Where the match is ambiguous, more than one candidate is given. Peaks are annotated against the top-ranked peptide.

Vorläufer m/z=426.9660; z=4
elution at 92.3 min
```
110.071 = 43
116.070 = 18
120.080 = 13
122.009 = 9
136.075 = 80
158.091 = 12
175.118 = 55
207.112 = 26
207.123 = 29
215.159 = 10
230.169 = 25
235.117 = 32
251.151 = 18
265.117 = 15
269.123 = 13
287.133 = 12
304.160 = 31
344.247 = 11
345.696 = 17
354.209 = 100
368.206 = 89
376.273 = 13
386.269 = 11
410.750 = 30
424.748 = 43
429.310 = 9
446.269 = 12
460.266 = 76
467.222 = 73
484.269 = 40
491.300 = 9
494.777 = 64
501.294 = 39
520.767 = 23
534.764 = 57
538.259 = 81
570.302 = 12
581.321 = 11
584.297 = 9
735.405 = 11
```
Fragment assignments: 175.118 [y1+], 304.160 [y2+], 467.222 [y3+], 538.259 [y4+], 386.269 [b1+], 501.294 [b2+], 251.151 [b2++], 735.405 [b4+], 368.206 [b4++], 424.748 [b5++], 460.266 [b6++], 534.764 [b7++], 584.297 [b8++], 158.091 [y1-NH3+], 287.133 [y2-NH3+], 484.269 [b2-NH3+], 581.321 [b3-NH3+], 207.123 [PH-CO internal], 235.117 [PH internal], 110.071 [imm H], 136.075 [imm Y], 230.169 [whole tag]
Call: [TMT6plex]-RDPHLAC[Methylthio]VAYER
Reliability: high
PTMs: a TMT 6/10/11-plex tag on the N-terminus and methylthio (MMTS) blocking on C7 | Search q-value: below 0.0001 | Neutral mass: 1703.835 Da

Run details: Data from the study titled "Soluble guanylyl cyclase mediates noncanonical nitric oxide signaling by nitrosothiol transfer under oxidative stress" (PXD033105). Organisms in this study: Mus musculus and Rattus norvegicus. Proteolysis: trypsin. Spectra were acquired on Q Exactive HF.